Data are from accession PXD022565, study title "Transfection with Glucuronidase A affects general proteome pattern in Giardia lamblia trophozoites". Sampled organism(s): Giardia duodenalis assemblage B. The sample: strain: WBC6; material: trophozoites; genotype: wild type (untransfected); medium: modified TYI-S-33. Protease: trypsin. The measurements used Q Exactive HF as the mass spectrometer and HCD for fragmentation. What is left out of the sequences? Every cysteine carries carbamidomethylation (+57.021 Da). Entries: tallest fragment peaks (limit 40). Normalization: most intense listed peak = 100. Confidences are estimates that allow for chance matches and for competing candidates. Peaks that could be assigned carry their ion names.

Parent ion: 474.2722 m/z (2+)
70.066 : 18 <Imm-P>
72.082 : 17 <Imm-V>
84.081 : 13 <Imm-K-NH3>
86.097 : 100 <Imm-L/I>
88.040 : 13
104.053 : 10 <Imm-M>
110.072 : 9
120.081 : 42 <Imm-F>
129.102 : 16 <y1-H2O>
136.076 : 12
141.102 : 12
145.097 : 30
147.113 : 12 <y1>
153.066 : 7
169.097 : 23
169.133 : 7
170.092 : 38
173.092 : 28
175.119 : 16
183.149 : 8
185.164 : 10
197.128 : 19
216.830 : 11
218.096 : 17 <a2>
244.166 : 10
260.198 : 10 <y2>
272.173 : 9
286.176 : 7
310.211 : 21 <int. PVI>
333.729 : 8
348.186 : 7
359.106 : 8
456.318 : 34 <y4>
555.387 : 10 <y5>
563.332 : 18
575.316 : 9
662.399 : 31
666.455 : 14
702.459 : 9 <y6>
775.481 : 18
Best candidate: NMFVPVIK (secure, 99%)
Error: -1.2 ppm | Share of listed intensity explained: 46% | Bond coverage: 5 of 7 | From protein: ABC transporter family protein (QR46_0867, A0A132NYK0) | Protein positions: 216-223 | Organism: Giardia duodenalis | Stretches of unproven order: N1-M2, P5-V6